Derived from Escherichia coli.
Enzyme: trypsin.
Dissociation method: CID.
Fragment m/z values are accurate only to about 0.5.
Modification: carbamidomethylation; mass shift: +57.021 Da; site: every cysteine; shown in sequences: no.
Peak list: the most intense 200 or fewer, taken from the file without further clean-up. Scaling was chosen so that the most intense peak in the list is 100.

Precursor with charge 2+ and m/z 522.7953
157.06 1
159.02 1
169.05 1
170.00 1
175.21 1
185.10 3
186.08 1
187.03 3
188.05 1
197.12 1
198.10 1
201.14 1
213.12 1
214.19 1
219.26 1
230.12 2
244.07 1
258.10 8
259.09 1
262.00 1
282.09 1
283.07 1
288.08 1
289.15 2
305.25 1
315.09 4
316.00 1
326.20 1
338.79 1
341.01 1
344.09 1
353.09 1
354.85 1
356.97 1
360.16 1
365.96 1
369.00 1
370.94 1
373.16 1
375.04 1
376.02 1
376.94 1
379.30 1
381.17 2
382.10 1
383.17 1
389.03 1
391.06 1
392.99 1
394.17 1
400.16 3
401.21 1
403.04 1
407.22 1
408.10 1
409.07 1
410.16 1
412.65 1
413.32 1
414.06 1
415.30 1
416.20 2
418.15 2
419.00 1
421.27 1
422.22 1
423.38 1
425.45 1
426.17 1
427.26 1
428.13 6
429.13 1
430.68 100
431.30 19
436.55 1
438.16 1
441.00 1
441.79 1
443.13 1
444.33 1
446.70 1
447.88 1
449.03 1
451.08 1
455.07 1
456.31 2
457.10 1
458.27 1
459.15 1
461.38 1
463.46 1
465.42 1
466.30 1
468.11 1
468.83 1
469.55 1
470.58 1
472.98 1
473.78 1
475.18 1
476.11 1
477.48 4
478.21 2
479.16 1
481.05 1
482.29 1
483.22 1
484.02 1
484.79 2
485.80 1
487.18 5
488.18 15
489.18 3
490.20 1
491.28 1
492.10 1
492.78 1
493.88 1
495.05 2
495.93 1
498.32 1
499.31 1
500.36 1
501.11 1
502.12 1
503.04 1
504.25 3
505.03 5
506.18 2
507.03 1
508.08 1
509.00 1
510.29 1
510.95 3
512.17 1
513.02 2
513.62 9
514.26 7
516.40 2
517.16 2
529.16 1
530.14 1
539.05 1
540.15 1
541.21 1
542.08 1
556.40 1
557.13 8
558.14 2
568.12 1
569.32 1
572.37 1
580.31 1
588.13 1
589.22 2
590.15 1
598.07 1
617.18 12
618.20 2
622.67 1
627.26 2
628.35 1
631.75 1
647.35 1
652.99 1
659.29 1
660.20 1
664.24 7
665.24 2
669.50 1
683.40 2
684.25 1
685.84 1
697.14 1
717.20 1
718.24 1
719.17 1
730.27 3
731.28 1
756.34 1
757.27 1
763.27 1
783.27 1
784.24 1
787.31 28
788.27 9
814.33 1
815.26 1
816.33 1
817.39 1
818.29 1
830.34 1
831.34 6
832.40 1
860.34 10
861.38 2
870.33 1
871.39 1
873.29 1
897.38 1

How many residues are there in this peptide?
A total of 9 residues.

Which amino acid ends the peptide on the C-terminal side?
Arginine, R.

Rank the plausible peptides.
LAPVFVENR (0.99)

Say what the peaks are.
y3+ = 418.15, y5+ = 664.24, y7+ = 860.34, y7++ = 430.68, b2+ = 185.10, y3-H2O+ = 400.16, p-H2O++ = 513.62, y3+ 13C = 419.00, y5+ 13C = 665.24, y7+ 13C = 861.38

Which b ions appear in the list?
b2.

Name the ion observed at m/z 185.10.
m/z: 185.10 | Ion: b2+ | Description: the first 2 residues (LA), charge 1+

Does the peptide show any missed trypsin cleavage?
Missed sites: 0.

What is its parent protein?
UPF0208 membrane protein YfbV (yfbV, P0A8E0), residues 31 to 39.